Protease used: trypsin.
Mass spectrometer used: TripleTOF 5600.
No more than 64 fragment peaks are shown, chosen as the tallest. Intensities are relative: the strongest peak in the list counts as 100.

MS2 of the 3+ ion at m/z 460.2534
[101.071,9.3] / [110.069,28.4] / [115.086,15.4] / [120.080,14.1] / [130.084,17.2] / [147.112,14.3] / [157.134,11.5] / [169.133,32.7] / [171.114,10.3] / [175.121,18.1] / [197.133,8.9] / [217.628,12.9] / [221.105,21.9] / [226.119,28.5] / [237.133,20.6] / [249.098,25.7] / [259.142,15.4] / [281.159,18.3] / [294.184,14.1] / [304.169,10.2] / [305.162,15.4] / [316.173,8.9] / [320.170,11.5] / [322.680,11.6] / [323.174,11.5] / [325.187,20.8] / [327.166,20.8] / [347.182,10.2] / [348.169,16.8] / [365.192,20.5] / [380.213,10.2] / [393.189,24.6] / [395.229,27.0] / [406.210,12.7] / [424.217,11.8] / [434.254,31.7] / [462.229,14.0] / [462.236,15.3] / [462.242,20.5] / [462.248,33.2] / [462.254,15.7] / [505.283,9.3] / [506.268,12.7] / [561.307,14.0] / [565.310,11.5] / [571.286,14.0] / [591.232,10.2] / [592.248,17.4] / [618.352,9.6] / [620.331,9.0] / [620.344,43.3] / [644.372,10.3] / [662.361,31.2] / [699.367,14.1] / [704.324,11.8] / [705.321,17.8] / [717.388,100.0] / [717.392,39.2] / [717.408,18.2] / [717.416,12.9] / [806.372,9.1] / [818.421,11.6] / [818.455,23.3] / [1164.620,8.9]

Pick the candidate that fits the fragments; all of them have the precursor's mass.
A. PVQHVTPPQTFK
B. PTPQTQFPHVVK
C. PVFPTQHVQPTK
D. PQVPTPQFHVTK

A fits best. Matched fragment ions of the b and y series: 12 for A, 2 for B, 1 for C and 5 for D.

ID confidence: 99%
Explained peaks:
y5	620.344
y6	717.392
b4	462.248
a2	169.133
a4	434.254
b6	662.361
imm H	110.069
y3	395.229
y7	818.455
b3	325.187
internal PQT	327.166
internal VQH	365.192
b5++	281.159
y1-NH3	130.084
y1	147.112
imm F	120.080
y2	294.184
b5	561.307
internal PPQTF	571.286
y4-NH3	506.268
internal TPPQ	424.217
b6-H2O++	322.680
b6-NH3++	323.174
b7++	380.213
imm Q	101.071
y4-H2O	505.283
y10-H2O	1164.620